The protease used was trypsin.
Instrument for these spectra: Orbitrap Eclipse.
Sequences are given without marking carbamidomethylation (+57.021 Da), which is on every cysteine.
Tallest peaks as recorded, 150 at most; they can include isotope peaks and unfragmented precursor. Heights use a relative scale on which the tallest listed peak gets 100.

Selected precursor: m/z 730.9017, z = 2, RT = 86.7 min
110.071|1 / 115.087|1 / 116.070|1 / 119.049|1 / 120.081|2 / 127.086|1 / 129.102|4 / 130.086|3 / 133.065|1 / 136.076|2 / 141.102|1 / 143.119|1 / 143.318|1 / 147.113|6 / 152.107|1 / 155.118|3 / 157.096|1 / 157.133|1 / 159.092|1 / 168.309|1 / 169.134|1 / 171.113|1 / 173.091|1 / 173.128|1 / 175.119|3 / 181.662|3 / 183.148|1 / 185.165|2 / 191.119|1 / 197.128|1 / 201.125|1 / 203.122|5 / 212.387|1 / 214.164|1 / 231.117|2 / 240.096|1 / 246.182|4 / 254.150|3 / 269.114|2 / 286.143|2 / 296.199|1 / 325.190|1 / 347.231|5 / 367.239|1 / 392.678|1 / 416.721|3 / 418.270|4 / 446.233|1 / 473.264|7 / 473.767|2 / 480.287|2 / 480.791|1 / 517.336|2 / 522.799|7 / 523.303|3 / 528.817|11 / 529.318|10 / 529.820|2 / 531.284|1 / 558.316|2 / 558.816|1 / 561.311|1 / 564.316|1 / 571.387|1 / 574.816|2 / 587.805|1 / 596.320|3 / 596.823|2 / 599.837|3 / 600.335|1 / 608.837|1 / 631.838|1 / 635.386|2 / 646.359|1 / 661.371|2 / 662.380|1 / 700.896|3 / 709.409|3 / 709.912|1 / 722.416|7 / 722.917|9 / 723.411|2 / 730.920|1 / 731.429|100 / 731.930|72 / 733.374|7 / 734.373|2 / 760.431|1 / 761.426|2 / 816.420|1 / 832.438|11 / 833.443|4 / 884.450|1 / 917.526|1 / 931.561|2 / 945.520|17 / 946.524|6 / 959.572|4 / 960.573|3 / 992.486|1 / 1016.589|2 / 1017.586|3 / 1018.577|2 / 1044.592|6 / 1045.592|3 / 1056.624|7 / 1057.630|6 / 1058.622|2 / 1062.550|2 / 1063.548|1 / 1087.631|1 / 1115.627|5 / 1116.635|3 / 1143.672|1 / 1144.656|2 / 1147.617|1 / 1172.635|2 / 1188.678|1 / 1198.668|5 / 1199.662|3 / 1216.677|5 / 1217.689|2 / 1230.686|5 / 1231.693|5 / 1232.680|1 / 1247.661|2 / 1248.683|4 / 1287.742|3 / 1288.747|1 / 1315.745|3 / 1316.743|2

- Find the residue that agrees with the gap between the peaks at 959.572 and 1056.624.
  A residue mass of 97.053, that of proline (P), matches the observed gap of 97.052.

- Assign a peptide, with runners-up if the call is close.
  1) VMSSPPVQYAILR | 0.99

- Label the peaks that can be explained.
  y1 +R at 175.119 | y5 at 635.386 | y8 +PVQ at 959.572 | y8 2+ at 480.287 | y9 +P at 1056.624 | y9 2+ at 528.817 | y11 +SS at 1230.686 | b2 +VM at 231.117 | a2 at 203.122 | immonium Y at 136.076 | y8 2+ isotope at 480.791 | y9 2+ isotope at 529.318 | y9 2+ 2nd isotope at 529.820 | y8 isotope at 960.573 | y9 isotope at 1057.630 | y11 isotope at 1231.693
Probable co-eluting peptide: RYAGIGDVIVATVK, 2+, precursor 731.43. Ions: y1 at 147.113 | y2 at 246.182 | y3 at 347.231 | y4 at 418.270 | y5 at 517.336 | b5 at 561.311 | b8 at 832.438 | b9 at 945.520 | b10 at 1044.592 | b11 at 1115.627 | b12 at 1216.677 | b13 at 1315.745